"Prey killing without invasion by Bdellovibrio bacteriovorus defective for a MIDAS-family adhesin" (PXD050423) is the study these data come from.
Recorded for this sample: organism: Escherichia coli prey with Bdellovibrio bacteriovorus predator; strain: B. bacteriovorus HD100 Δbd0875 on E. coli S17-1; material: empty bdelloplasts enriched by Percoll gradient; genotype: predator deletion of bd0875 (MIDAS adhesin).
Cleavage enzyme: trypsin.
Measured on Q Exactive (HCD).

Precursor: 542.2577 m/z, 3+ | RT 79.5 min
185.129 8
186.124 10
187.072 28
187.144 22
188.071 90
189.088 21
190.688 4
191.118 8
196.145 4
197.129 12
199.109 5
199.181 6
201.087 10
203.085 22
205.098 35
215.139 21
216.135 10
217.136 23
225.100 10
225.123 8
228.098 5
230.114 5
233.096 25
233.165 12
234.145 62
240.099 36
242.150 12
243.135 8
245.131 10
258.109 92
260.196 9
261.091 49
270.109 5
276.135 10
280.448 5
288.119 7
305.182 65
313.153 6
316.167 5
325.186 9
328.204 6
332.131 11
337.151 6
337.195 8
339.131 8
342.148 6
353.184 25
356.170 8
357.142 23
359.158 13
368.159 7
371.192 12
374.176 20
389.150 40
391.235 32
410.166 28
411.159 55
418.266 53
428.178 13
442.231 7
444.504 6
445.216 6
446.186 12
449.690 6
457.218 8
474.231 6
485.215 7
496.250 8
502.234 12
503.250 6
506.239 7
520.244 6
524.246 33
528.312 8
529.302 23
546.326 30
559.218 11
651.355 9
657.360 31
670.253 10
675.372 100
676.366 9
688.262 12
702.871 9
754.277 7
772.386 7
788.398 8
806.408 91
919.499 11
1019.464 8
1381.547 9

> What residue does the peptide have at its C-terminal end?
Lysine, symbol K.

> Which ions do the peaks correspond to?
y2 = 234.145, y3 = 305.182, y4 = 418.266, y5 = 546.326, y6 = 675.372, y7 = 806.408, y8 = 919.499, b2 = 189.088, b5 = 446.186, y2-H2O = 216.135, y5-H2O = 528.312, y5-NH3 = 529.302, y6-H2O = 657.360, y7-H2O = 788.398, b3-H2O = 228.098, b4-H2O = 357.142, b5-H2O = 428.178, b6-H2O = 559.218, b7-H2O = 688.262, GEA-H2O internal = 240.099, GEA internal = 258.109, TGE-H2O internal = 270.109, TGE internal = 288.119, EAM internal = 332.131, EQL-H2O internal = 353.184, TGEA internal = 359.158, EQL internal = 371.192, MEL internal = 374.176, MEQ internal = 389.150, EQLA internal = 442.231, AMEL internal = 445.216, LMEQ internal = 502.234

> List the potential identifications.
STGEAMELMEQLASK (prob. 99%)

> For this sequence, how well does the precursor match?
The calculated value is m/z 542.2567, and the resulting error is +1.8 ppm.

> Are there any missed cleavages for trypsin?
Zero.